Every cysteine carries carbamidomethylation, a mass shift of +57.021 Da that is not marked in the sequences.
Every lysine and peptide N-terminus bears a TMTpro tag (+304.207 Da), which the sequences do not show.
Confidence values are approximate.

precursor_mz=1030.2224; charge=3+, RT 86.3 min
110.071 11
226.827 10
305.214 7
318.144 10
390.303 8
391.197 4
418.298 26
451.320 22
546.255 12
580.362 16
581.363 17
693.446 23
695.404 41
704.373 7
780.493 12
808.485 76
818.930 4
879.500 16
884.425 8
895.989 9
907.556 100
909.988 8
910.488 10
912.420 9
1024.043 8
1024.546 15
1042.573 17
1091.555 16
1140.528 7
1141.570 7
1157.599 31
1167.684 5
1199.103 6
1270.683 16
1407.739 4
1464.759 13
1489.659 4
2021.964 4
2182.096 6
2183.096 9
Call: LYNIVPYGIDATGHIDYADLEK
Certainty: 99%
Elemental formula: C130[13C]14H220N28[15N]4O42 | Calculated mass: 3087.6414 Da | Matched intensity: 86% | Backbone bonds with an ion: 14 of 21 | Order not fixed by the main ion series: P6-D10, A11-T12, Y17-D19
Assignments: 451.320 = y1, 580.362 = y2, 693.446 = y3, 1042.573 = y6, 1157.599 = y7, 1270.683 = y8, 1407.739 = y9, 704.373 = y9++, 1464.759 = y10, 818.930 = y12++, 2182.096 = y17, 1091.555 = y17++, 418.298 = b1, 581.363 = b2, 695.404 = b3, 808.485 = b4, 907.556 = b5, 909.988 = b14++, 1024.043 = b16++, 390.303 = a1, 780.493 = a4, 1024.546 = precursor-NH3+++, 318.144 = int. PYG, 391.197 = int. YNI, 546.255 = int. PYGID, 110.071 = imm H, 305.214 = intact tag, 910.488 = b14++ isotope, 2183.096 = y17 isotope

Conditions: Protease used: trypsin. Acquisition was done on Orbitrap Fusion Lumos.